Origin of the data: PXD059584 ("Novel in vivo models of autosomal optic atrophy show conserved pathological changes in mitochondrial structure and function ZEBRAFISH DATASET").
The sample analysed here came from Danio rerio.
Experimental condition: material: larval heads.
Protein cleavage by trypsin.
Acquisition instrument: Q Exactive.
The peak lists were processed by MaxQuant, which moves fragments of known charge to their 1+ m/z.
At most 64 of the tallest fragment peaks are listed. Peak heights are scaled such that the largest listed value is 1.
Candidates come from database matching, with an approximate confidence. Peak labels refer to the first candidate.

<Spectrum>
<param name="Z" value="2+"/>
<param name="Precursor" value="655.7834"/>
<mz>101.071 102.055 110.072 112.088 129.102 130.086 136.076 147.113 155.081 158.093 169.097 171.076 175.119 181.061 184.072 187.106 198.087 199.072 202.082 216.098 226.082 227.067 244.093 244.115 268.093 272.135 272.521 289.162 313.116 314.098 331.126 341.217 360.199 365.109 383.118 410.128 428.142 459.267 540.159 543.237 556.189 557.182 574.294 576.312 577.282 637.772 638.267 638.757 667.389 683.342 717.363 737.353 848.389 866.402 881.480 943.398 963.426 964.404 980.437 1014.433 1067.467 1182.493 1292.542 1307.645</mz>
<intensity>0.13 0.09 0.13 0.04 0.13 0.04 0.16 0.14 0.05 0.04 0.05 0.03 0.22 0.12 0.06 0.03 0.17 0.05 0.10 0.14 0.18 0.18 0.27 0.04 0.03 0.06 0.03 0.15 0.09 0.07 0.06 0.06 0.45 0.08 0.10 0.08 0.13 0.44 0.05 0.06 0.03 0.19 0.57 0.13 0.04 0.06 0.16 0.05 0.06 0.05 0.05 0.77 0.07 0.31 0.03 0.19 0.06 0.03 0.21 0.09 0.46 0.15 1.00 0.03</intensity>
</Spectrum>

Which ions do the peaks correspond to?
- 175.119: y1
- 289.162: y2
- 360.199: y3
- 459.267: y4
- 574.294: y5
- 737.353: y6
- 866.402: y7
- 980.437: y8
- 1067.467: y9
- 1182.493: y10
- 244.093: b2
- 331.126: b3
- 158.093: y1-17
- 272.135: y2-17
- 848.389: y7-18
- 963.426: y8-17
- 226.082: b2-18
- 227.067: b2-17
- 313.116: b3-18
- 314.098: b3-17
- 428.142: b4-17
- 557.182: b5-17
- 101.071: a1
- 216.098: a2
- 184.072: int. SN-18
- 202.082: int. SN
- 102.055: Imm-E
- 112.088: Imm-R-17
- 136.076: Imm-Y

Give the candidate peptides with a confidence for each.
QDSNEYDVANR
Posterior probability: 99%
Could also be: none

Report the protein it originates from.
Titin isoform X1 (ttn.1, A0AC58GHJ4), residues 9615 to 9625.

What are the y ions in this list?
y1, y2, y3, y4, y5, y6, y7, y8, y9 and y10.

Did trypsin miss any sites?
No.